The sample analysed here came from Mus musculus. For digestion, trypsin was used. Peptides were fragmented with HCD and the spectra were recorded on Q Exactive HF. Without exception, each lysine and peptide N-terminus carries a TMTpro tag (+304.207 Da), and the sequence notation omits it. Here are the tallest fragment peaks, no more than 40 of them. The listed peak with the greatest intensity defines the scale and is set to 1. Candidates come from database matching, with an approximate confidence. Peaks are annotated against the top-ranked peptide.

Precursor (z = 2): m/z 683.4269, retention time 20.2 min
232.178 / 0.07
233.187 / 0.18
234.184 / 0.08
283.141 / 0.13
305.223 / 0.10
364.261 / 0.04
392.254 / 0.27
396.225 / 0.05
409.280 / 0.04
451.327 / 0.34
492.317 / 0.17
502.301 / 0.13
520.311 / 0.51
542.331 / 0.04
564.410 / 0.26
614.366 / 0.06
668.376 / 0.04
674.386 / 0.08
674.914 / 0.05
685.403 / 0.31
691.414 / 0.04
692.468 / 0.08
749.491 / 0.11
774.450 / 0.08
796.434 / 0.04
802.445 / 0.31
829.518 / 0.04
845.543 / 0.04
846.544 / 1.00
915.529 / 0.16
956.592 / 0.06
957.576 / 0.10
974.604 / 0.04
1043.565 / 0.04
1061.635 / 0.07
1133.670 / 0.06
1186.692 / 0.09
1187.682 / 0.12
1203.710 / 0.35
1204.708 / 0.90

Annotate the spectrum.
[(283.141, "internal-QPG"), (392.254, "b1"), (396.225, "internal-PGQL"), (451.327, "y1"), (492.317, "a2"), (502.301, "b2-H2O"), (520.311, "b2"), (564.410, "y2"), (674.386, "b4"), (674.914, "p-NH3²⁺"), (692.468, "y3"), (749.491, "y4"), (774.450, "a5"), (802.445, "b5"), (829.518, "y5-NH3"), (846.544, "y5"), (915.529, "b6"), (957.576, "y6-NH3"), (974.604, "y6")]

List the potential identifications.
1. SQPGQLK (prob. 99%)

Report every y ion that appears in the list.
y1, y2, y3, y4, y5 and y6.

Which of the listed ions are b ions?
b1, b2, b4, b5 and b6.

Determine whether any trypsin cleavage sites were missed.
The peptide contains none.

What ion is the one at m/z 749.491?
m/z 749.491 represents y4, namely the last 4 residues (GQLK), charge 1+.